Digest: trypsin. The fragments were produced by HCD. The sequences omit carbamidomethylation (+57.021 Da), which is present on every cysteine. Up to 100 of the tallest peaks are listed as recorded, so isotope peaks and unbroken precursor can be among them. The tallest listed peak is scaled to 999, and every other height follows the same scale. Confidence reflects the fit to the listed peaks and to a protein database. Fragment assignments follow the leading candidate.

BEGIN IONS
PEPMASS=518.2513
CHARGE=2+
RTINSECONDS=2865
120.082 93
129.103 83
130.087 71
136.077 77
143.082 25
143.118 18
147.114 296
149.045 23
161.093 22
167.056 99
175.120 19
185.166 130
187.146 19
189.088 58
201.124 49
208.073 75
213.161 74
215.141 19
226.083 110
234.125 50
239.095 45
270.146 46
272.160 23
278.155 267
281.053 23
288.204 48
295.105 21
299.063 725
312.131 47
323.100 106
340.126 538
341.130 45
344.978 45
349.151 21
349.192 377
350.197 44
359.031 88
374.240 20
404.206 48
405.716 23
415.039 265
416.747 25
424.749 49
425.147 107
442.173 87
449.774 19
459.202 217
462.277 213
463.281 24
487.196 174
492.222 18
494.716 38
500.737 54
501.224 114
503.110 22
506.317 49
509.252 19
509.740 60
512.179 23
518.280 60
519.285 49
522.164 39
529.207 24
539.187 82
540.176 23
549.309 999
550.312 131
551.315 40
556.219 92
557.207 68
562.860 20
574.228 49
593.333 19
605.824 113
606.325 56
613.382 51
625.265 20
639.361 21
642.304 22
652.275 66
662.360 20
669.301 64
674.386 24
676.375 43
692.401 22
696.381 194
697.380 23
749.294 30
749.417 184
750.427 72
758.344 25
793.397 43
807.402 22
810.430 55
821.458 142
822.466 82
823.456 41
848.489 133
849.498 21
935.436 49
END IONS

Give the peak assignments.
y1 +K at 147.11; y2 +M at 278.16; y3 +A at 349.19; y4 +L at 462.28; y5 +S at 549.31; y6 +F at 696.38; y7++ +N at 405.72; b2 +(pyro)-QN at 226.08; b3 +N at 340.13; b4 +F at 487.20; b5 +S at 574.23; b7 +LA at 758.34; y1-H2O at 129.10; y1-NH3 at 130.09; y7-NH3 at 793.40; b2-H2O at 208.07; b3-NH3 at 323.10; b5-H2O at 556.22; b5-NH3 at 557.21; b6-H2O at 669.30; a3 at 312.13; a4 at 459.20; precursor-H2O++ at 509.25; precursor-NH3++ at 509.74; internal SL at 201.12; internal SLA at 272.16; internal NFS at 349.15; F immonium at 120.08; b3 isotope at 341.13; y3 isotope at 350.20; y4 isotope at 463.28; y5 isotope at 550.31; y5 2nd isotope at 551.32; y6 isotope at 697.38

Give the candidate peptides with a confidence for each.
(pyro)-QNNFSLAMK
Confidence: 0.99

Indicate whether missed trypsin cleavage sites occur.
Missed cleavages: none.

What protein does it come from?
DNA-dependent protein kinase catalytic subunit (PRKDC, P78527), residues 3249 to 3257.

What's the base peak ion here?
At m/z 549.309: y5, corresponding to the last 5 residues (SLAMK), charge 1+.

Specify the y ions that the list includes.
y1, y2, y3, y4, y5, y6 and y7.